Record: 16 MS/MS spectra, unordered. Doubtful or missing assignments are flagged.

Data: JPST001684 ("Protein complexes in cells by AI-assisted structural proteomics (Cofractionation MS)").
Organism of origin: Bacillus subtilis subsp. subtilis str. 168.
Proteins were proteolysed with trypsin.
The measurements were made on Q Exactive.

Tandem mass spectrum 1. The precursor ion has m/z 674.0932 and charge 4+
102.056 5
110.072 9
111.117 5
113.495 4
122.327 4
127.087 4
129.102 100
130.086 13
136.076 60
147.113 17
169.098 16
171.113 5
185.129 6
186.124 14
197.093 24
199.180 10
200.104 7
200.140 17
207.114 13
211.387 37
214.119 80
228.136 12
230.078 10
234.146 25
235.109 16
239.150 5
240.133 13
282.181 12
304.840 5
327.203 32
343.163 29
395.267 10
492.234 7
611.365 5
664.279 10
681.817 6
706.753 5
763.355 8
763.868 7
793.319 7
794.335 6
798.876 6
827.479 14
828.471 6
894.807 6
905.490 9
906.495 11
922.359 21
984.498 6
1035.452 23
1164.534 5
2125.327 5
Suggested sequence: VNLLSAKEEIAYAQKIEEGDEESK (near certain, 99%)
Mass error: -0.2 ppm; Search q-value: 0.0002; Protein's organism: Bacillus subtilis; Order not shown by the fragments: V1-N2, L4-I10, A13-K15, G19-D20
Interpreted peaks:
- imm E, 102.056
- y1-18, 129.102
- y1-17, 130.086
- imm Y, 136.076
- y1, 147.113
- IA internal, 185.129
- a2, 186.124
- b2-17, 197.093
- AQ internal, 200.104
- AK internal, 200.140
- AY-28 internal, 207.114
- b2, 214.119
- NL internal, 228.136
- y2, 234.146
- AY internal, 235.109
- b3, 327.203
- y4, 492.234
- y6, 664.279
- y12^2, 681.817
- y13^2, 763.355
- y7, 793.319
- y14^2, 798.876
- y8, 922.359
- y9, 1035.452

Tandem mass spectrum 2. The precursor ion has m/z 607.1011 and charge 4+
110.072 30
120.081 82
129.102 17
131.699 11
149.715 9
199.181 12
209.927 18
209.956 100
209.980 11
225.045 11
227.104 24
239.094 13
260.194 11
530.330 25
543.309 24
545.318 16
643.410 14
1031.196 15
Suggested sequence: KGLVLFTYLHLAAEPELAQALK (toss-up, 60%)
Interpreted peaks:
- imm H, 110.072
- imm F, 120.081
- y1-18, 129.102
- y2, 260.194
- y5, 530.330
- y6, 643.410

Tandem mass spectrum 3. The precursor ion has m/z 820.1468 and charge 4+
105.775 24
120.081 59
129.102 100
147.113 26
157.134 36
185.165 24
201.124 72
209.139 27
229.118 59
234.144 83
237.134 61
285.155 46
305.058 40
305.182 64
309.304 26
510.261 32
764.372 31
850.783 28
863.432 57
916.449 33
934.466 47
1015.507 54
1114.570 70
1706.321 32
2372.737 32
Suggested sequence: HVSM[Oxidation]ELGGHAPLIVDEDADIDLAVEQAMASK (toss-up, 60%)
Interpreted peaks:
- y1-18, 129.102
- y1, 147.113
- a2, 209.139
- y2, 234.144
- b2, 237.134
- y3, 305.182
- y7, 764.372
- y8, 863.432
- y9-18, 916.449
- y9, 934.466

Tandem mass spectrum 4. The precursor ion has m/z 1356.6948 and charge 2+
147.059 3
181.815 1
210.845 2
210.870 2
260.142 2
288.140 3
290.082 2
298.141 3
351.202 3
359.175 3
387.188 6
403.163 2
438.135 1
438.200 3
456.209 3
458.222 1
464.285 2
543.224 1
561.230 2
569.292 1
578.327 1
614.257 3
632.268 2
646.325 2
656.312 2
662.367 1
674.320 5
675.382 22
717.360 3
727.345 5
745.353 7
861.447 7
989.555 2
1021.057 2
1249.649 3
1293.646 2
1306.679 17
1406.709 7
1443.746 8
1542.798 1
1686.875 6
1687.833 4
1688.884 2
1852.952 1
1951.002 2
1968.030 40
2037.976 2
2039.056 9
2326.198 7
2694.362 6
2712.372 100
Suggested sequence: TGIDC[+71.0371]LAPALGSVHGPYKGEPNLGFK (very likely, 90%)
Protein's organism: Bacillus subtilis
Interpreted peaks:
- C[+71.0371]L-28 internal, 260.142
- C[+71.0371]L internal, 288.140
- DC[+71.0371] internal, 290.082
- y3, 351.202
- C[+71.0371]LA internal, 359.175
- b4, 387.188
- IDC[+71.0371] internal, 403.163
- y4, 464.285
- b5-18, 543.224
- b5, 561.230
- y5, 578.327
- a6, 646.325
- b6-18, 656.312
- b6, 674.320
- y6, 675.382
- a7, 717.360
- b7-18, 727.345
- b7, 745.353
- y8, 861.447
- y9, 989.555
- y11, 1249.649
- y12, 1306.679
- b14, 1406.709
- y13, 1443.746
- y14, 1542.798
- y16, 1686.875
- y18-18, 1852.952
- y19-17, 1951.002
- y19, 1968.030
- b20, 2037.976
- y20, 2039.056
- y22, 2326.198
- precursor, 2712.372

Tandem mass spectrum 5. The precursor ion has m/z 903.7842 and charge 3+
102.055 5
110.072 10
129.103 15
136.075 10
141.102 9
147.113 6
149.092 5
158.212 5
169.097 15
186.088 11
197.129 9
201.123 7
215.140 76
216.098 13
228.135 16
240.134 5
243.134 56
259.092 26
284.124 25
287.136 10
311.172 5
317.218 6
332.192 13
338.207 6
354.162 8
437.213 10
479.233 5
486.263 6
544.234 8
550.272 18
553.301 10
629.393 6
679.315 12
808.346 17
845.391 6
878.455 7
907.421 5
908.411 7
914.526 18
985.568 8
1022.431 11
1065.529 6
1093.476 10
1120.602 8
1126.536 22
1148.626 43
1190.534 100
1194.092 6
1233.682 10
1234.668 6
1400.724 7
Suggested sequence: ELLNTLADHLLANTPADVEEAM[Oxidation]GQK (near certain, 99%)
Mass error: -0.7 ppm; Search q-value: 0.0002; Protein's organism: Bacillus subtilis; Order not shown by the fragments: E1-L2, L3-L10, A12-T14, G23-Q24
Interpreted peaks:
- a1, 102.055
- imm H, 110.072
- y1-18, 129.103
- PA-28 internal, 141.102
- y1, 147.113
- PA internal, 169.097
- AN internal, 186.088
- a2, 215.140
- NT internal, 216.098
- LN internal, 228.135
- b2, 243.134
- EE internal, 259.092
- PAD internal, 284.124
- ANT internal, 287.136
- y3, 332.192
- b3-18, 338.207
- LADH internal, 437.213
- y4, 479.233
- y5, 550.272
- b5-18, 553.301
- y6, 679.315
- y7, 808.346
- y8, 907.421
- y9, 1022.431
- y10, 1093.476
- b10, 1120.602
- y11-64, 1126.536
- y11, 1190.534
- b11, 1233.682

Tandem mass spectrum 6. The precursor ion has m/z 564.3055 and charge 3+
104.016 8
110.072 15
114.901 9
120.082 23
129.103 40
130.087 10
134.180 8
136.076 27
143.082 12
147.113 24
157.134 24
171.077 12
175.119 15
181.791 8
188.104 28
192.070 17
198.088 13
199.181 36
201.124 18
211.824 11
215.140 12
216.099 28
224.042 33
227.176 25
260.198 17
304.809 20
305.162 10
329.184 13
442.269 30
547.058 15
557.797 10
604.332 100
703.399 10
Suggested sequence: NTILIMTSNVGASELK (very likely, 90%)
Mass error: -1.4 ppm; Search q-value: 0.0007; Protein's organism: Bacillus subtilis; Order not shown by the fragments: N1-T2, I5-N9, G11-E14
Interpreted peaks:
- y1-18, 129.103
- y1-17, 130.087
- y1, 147.113
- a2, 188.104
- b2-18, 198.088
- IL-28 internal, 199.181
- TI internal, 215.140
- b2, 216.099
- IL internal, 227.176
- y2, 260.198
- b3, 329.184
- b4, 442.269
- y6, 604.332
- y7, 703.399

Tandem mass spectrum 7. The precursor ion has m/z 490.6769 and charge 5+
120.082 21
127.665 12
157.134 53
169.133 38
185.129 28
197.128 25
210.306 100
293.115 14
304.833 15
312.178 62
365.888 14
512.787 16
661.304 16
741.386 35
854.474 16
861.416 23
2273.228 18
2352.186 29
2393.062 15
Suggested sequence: AIVRDGEIVAAPVLALSLSFDHR (very likely, 90%)
Mass error: -0.3 ppm; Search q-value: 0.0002; Protein's organism: Bacillus subtilis; Order not shown by the fragments: A1-I2, V3-E7, V9-A10, A11-L16, S17-L18, S19-D21, H22-R23
Interpreted peaks:
- imm F, 120.082
- a2, 157.134
- PV-28 internal, 169.133
- b2, 185.129
- PV internal, 197.128
- y2, 312.178
- b10^2, 512.787
- y5, 661.304
- b7, 741.386
- b8, 854.474
- y7, 861.416

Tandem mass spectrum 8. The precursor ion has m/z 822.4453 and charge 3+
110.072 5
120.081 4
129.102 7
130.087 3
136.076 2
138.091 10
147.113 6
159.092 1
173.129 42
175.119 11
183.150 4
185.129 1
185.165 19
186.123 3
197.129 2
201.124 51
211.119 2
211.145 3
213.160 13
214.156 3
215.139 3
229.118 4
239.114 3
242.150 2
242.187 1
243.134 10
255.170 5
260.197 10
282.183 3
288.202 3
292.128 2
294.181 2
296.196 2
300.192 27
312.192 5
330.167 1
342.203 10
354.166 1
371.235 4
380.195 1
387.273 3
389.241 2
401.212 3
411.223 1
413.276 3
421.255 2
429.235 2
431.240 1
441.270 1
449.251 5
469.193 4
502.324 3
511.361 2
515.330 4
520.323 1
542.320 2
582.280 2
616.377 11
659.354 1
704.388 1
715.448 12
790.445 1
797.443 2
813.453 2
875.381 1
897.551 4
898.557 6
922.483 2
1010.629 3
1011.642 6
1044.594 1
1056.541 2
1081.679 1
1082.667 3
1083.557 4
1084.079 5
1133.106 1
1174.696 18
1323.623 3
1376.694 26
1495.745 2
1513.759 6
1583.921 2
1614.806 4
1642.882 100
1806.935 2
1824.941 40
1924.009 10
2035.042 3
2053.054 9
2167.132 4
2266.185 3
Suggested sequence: SLVIEVPITHPDIEAFSDLELK (near certain, 99%)
Mass error: +1.6 ppm; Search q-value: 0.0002; Protein's organism: Bacillus subtilis; Order not shown by the fragments: S1-L2, P7-I8, P11-E14, A15-F16, S17-D18
Interpreted peaks:
- imm H, 110.072
- imm F, 120.081
- y1-18, 129.102
- y1-17, 130.087
- y1, 147.113
- a2, 173.129
- PI-28 internal, 183.150
- LV-28 internal, 185.165
- VP internal, 197.129
- b2, 201.124
- TH-28 internal, 211.119
- PI internal, 211.145
- LV internal, 213.160
- IT internal, 215.139
- EV internal, 229.118
- TH internal, 239.114
- y2-18, 242.187
- IE internal, 243.134
- y2, 260.197
- b3-18, 282.183
- PIT-18 internal, 294.181
- b3, 300.192
- PIT internal, 312.192
- VIE internal, 342.203
- y3, 389.241
- b4, 413.276
- VIEV internal, 441.270
- PITH internal, 449.251
- y4, 502.324
- b5, 542.320
- y6, 704.388
- y8, 922.483
- y20^2, 1133.106
- y12, 1376.694
- y13-18, 1495.745
- y13, 1513.759
- y14, 1614.806
- y16-18, 1806.935
- y16, 1824.941
- y17, 1924.009
- y18-18, 2035.042
- y18, 2053.054

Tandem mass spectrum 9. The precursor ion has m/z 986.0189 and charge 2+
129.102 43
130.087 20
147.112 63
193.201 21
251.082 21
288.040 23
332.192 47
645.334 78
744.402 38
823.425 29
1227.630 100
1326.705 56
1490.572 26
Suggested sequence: [Gln->pyro-Glu]-QIVDRLDQYIVGQQNAK (very likely, 90%)
Mass error: +0.6 ppm; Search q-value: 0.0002; Protein's organism: Bacillus subtilis; Order not shown by the fragments: Q1-D7, Q8-I10, G12-Q14, N15-A16
Interpreted peaks:
- y1-18, 129.102
- y1-17, 130.087
- y1, 147.112
- y3, 332.192
- y6, 645.334
- y7, 744.402
- b7, 823.425
- b10, 1227.630
- b11, 1326.705

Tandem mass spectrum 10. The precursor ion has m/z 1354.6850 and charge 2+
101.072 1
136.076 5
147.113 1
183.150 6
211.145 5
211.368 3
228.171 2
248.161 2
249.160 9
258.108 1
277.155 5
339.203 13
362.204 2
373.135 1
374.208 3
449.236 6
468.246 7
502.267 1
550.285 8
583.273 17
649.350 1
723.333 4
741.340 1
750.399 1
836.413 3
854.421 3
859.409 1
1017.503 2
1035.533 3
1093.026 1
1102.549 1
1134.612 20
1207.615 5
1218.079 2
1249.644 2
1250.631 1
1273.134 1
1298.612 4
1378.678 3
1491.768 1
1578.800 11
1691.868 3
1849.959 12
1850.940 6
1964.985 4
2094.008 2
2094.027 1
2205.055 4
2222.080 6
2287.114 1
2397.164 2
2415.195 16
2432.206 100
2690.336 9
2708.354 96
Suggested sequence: YIPLQEDGTISLEDVRETVTSNTK (near certain, 99%)
Mass error: +0.1 ppm; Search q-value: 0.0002; Protein's organism: Bacillus subtilis; Order not shown by the fragments: Y1-I2, G8-T9, R16-E17
Interpreted peaks:
- imm Q, 101.072
- imm Y, 136.076
- y1, 147.113
- IP-28 internal, 183.150
- IP internal, 211.145
- y2, 248.161
- a2, 249.160
- QE internal, 258.108
- b2, 277.155
- PLQ internal, 339.203
- y3, 362.204
- QED internal, 373.135
- b3, 374.208
- y4, 449.236
- PLQE internal, 468.246
- y5, 550.285
- PLQED internal, 583.273
- y6, 649.350
- y7, 750.399
- b7, 859.409
- b9, 1017.503
- y9, 1035.533
- y20-18^2, 1102.549
- y10, 1134.612
- y22-18^2, 1207.615
- y11, 1249.644
- y12, 1378.678
- y13, 1491.768
- y14, 1578.800
- y15, 1691.868
- y17, 1849.959
- y18, 1964.985
- y19, 2094.027
- y20-17, 2205.055
- y20, 2222.080
- y22-17, 2415.195
- y22, 2432.206
- precursor, 2708.354

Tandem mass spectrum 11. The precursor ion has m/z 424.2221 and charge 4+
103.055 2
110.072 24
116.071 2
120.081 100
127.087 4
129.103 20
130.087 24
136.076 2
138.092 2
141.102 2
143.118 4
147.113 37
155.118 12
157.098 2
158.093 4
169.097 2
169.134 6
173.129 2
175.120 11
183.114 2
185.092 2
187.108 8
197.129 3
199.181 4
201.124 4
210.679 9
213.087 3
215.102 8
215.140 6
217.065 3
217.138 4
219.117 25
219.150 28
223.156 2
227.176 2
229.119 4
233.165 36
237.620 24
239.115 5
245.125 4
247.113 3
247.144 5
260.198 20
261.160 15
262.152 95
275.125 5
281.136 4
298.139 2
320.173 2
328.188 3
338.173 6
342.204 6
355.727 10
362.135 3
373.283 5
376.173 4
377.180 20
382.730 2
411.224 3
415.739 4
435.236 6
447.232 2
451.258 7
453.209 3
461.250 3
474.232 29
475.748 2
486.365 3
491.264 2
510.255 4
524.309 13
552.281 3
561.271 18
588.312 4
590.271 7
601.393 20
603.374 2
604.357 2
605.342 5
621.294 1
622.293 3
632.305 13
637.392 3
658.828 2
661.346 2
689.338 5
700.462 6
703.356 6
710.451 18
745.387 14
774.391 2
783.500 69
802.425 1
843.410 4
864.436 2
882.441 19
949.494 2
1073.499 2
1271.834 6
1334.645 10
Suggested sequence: LFVDVTHHLASPDSR (near certain, 99%)
Mass error: +0.5 ppm; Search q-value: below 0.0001; Protein's organism: Bacillus subtilis; Order not shown by the fragments: L1-F2, D4-T6
Interpreted peaks:
- imm H, 110.072
- imm F, 120.081
- SP-28 internal, 157.098
- y1-17, 158.093
- VT-28 internal, 173.129
- y1, 175.120
- VT-18 internal, 183.114
- SP internal, 185.092
- VD-28 internal, 187.108
- VT internal, 201.124
- PD internal, 213.087
- VD internal, 215.102
- FV-28 internal, 219.150
- a2, 233.165
- y4^2, 237.620
- TH internal, 239.115
- y2-17, 245.125
- FV internal, 247.144
- b2, 261.160
- y2, 262.152
- HH internal, 275.125
- y5^2, 281.136
- THH internal, 376.173
- y3, 377.180
- DVTH internal, 453.209
- y4, 474.232
- y9^2, 510.255
- y5, 561.271
- y6, 632.305
- y12-18^2, 658.828
- y7, 745.387
- y8-18, 864.436
- y8, 882.441
- b8, 949.494
- y12, 1334.645

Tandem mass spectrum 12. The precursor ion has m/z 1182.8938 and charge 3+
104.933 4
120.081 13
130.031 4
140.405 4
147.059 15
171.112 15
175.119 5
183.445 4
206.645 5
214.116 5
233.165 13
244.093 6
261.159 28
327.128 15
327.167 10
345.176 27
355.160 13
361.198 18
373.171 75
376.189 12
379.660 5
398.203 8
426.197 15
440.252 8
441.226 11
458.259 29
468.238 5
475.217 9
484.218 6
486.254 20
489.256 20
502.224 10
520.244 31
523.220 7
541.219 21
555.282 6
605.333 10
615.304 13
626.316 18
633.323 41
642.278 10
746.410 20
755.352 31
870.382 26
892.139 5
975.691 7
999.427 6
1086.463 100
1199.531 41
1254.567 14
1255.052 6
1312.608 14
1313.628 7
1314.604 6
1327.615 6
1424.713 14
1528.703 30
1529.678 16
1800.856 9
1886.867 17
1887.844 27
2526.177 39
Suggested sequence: IGSDIFLC[+71.0371]TPDNVDVSGTISELISEDEHQRW (very likely, 90%)
Protein's organism: Bacillus subtilis
Interpreted peaks:
- imm F, 120.081
- b2, 171.112
- NV internal, 214.116
- IF-28 internal, 233.165
- IF internal, 261.159
- PDN internal, 327.128
- a4, 345.176
- b4-18, 355.160
- y2, 361.198
- b4, 373.171
- DIF internal, 376.189
- PDNV internal, 426.197
- a5, 458.259
- b5-18, 468.238
- b5, 486.254
- y3, 489.256
- a6, 605.333
- b6-18, 615.304
- y4, 626.316
- b6, 633.323
- b7, 746.410
- y5, 755.352
- y6, 870.382
- y7, 999.427
- y8, 1086.463
- y9, 1199.531
- y22-18^2, 1254.567
- y10, 1312.608
- y12, 1528.703
- y16, 1886.867
- y22, 2526.177

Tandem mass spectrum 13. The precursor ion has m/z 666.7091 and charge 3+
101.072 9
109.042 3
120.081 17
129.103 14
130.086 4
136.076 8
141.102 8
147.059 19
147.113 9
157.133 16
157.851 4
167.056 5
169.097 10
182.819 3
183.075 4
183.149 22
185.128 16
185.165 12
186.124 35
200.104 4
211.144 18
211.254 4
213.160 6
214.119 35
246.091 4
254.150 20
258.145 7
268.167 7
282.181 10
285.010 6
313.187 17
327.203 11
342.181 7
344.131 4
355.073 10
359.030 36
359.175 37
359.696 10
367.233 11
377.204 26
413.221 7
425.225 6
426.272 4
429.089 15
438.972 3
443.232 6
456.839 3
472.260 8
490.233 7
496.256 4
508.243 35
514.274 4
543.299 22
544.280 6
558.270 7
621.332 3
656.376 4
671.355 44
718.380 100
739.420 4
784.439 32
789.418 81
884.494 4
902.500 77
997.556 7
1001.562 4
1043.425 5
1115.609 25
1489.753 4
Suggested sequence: IAC[+71.0371]LAQLVNVIAPIMTEK (very likely, 90%)
Protein's organism: Bacillus subtilis
Interpreted peaks:
- imm Q, 101.072
- y1-18, 129.103
- y1-17, 130.086
- AP-28 internal, 141.102
- y1, 147.113
- a2, 157.133
- AP internal, 169.097
- PI-28 internal, 183.149
- b2, 185.128
- LV-28 internal, 185.165
- VN-28 internal, 186.124
- AQ internal, 200.104
- PI internal, 211.144
- LV internal, 213.160
- VN internal, 214.119
- AC[+71.0371] internal, 246.091
- y2-18, 258.145
- IAP internal, 282.181
- LAQ internal, 313.187
- LVN internal, 327.203
- b3, 359.175
- y6^2, 359.696
- y3, 377.204
- APIM internal, 413.221
- LAQL internal, 426.272
- PIMT internal, 443.232
- b4, 472.260
- y4-18, 490.233
- y4, 508.243
- b5, 543.299
- y5, 621.332
- b6, 671.355
- y6, 718.380
- b7, 784.439
- y7, 789.418
- y8-18, 884.494
- y8, 902.500
- b9, 997.556
- y9, 1001.562
- y10, 1115.609

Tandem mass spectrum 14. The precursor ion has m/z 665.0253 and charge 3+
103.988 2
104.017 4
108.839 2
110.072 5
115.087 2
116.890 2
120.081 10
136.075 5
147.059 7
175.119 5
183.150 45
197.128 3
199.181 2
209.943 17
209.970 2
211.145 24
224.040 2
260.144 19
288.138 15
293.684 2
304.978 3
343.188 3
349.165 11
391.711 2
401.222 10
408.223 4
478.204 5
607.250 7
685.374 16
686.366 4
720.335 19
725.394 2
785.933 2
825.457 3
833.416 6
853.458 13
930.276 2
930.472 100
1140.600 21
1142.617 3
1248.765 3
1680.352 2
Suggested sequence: C[+71.0371]ILLGGGPAPLPLLEEC[+71.0371]R (very likely, 90%)
Protein's organism: Bacillus subtilis
Interpreted peaks:
- a1, 147.059
- y1, 175.119
- PL-28 internal, 183.150
- PL internal, 211.145
- a2, 260.144
- b2, 288.138
- y2, 349.165
- b3, 401.222
- y3, 478.204
- y4, 607.250
- b7, 685.374
- y5, 720.335
- y6, 833.416
- b9, 853.458
- y7, 930.472
- y9, 1140.600

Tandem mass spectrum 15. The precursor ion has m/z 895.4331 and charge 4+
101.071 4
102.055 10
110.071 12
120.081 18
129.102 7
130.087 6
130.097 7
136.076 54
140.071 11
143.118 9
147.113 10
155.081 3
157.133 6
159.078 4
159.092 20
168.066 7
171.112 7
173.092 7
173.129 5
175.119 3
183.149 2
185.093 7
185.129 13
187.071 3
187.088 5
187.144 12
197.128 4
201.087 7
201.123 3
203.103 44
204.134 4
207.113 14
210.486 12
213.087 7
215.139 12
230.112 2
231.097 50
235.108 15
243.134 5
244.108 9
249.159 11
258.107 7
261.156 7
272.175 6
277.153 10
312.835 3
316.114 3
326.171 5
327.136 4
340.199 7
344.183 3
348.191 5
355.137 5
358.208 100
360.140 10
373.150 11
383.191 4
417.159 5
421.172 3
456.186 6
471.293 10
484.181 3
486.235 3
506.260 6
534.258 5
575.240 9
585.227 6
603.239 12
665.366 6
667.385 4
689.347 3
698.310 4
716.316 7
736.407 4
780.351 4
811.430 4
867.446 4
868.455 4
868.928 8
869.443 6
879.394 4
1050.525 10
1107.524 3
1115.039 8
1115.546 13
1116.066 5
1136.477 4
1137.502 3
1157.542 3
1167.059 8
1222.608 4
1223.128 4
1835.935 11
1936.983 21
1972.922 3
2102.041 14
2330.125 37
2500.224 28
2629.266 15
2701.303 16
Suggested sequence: TEEGWIYAEGLTEYTVDEENRLLMAGHLPGGK (near certain, 99%)
Mass error: -0.1 ppm; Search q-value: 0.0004; Protein's organism: Bacillus subtilis; Order not shown by the fragments: T1-E2, E18-L23, G26-H27
Interpreted peaks:
- imm E, 102.055
- imm H, 110.071
- y1-18, 129.102
- y1-17, 130.087
- imm Y, 136.076
- GL-28 internal, 143.118
- y1, 147.113
- PG internal, 155.081
- EG-28 internal, 159.078
- imm W, 159.092
- GL internal, 171.112
- AE-28 internal, 173.092
- TV-28 internal, 173.129
- EG internal, 187.071
- LT-28 internal, 187.144
- LT-18 internal, 197.128
- AE internal, 201.087
- TV internal, 201.123
- a2, 203.103
- y2, 204.134
- YA-28 internal, 207.113
- b2-18, 213.087
- LT internal, 215.139
- b2, 231.097
- YA internal, 235.108
- GW internal, 244.108
- IY-28 internal, 249.159
- AEG internal, 258.107
- y3, 261.156
- IY internal, 277.153
- EEG internal, 316.114
- LTE-18 internal, 326.171
- y4-18, 340.199
- LTE internal, 344.183
- IYA internal, 348.191
- EGW-18 internal, 355.137
- y4, 358.208
- b3, 360.140
- EGW internal, 373.150
- b4, 417.159
- YAEG internal, 421.172
- y5, 471.293
- EGWI internal, 486.235
- a5, 575.240
- b5-18, 585.227
- b5, 603.239
- y7, 665.366
- b6-18, 698.310
- b6, 716.316
- y8, 736.407
- y15^2, 811.430
- y9, 867.446
- y16^2, 868.928
- b7, 879.394
- y19^2, 1050.525
- y20^2, 1115.039
- y20^2 isotope, 1115.546
- b10, 1136.477
- y17, 1835.935
- y18, 1936.983
- y21, 2330.125
- y23, 2500.224
- y24, 2629.266

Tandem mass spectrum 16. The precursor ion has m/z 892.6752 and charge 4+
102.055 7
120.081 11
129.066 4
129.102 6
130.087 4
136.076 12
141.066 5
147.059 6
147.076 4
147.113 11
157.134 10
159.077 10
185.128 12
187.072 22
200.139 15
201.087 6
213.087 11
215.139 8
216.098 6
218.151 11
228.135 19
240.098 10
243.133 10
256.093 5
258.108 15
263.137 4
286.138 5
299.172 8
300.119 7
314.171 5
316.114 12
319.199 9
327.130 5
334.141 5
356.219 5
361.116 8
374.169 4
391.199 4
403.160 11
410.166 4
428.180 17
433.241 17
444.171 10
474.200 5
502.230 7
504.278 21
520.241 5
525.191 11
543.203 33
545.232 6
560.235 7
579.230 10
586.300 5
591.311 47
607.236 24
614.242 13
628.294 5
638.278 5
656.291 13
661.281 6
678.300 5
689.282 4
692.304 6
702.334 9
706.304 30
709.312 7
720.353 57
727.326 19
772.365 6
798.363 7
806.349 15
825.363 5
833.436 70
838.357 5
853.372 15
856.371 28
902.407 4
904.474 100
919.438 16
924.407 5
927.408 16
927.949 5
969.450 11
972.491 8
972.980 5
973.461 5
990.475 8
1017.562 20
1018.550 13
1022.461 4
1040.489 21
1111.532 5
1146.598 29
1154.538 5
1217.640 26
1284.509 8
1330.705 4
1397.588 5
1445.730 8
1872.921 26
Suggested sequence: GEEQYVFADC[+71.0371]AINIAPDSQDLAEIAIESANTAK (very likely, 90%)
Protein's organism: Bacillus subtilis
Interpreted peaks:
- imm E, 102.055
- imm F, 120.081
- y1-18, 129.102
- y1-17, 130.087
- imm Y, 136.076
- y1, 147.113
- AI-28 internal, 157.134
- a2, 159.077
- AI internal, 185.128
- b2, 187.072
- y2-18, 200.139
- AE internal, 201.087
- PD internal, 213.087
- EI-28 internal, 215.139
- SQ internal, 216.098
- y2, 218.151
- IN internal, 228.135
- EQ-18 internal, 240.098
- EI internal, 243.133
- EQ internal, 258.108
- YV internal, 263.137
- AIN internal, 299.172
- PDS internal, 300.119
- LAE internal, 314.171
- b3, 316.114
- y3, 319.199
- FAD internal, 334.141
- ADC[+71.0371] internal, 361.116
- SANT internal, 374.169
- QYV internal, 391.199
- PDSQ internal, 428.180
- y4, 433.241
- b4, 444.171
- DC[+71.0371]AI internal, 474.200
- y5, 504.278
- EQYV internal, 520.241
- PDSQD internal, 543.203
- y6, 591.311
- b5, 607.236
- PDSQDL internal, 656.291
- b6-17, 689.282
- b6, 706.304
- y7, 720.353
- y8, 833.436
- b7, 853.372
- y9, 904.474
- b8, 924.407
- y18-18^2, 927.949
- y19^2, 972.491
- y10, 1017.562
- y11, 1146.598
- y12, 1217.640
- b11, 1284.509
- y18, 1872.921